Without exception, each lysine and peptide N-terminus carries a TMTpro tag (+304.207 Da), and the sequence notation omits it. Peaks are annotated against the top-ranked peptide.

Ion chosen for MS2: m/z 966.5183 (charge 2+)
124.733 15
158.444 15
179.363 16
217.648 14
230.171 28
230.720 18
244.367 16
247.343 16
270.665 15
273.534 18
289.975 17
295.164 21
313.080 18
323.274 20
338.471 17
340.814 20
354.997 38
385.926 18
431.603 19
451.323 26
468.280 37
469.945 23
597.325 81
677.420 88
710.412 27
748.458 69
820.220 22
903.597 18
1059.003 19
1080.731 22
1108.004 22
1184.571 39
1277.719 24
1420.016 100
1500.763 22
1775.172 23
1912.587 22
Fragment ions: 451.323 -> y1+ +K | 677.420 -> y3+ +PE | 748.458 -> y4+ +A | 468.280 -> b1+ +Y | 597.325 -> b2+ +E | 710.412 -> b3+ +I | 1184.571 -> b7+
Proposed peptide: YEITEEDAPEK
Conf.: 99%
Alternatives: nothing close
Mods: only the fixed ones
Molecular formula: C73[13C]14H136N14[15N]4O30
Mass error: +10.3 ppm
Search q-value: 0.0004
Protein match: Phosphorylated adapter RNA export protein (Phax, Q9JJT9)
Residues: 210-220

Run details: The sample was prepared from Mus musculus. Experimental condition: run type: fraction series; material: white adipose tissue; fraction: basic pH reverse phase fraction 12. Protease for the digest: trypsin. Instrument used: Q Exactive HF. Fragmentation used: HCD.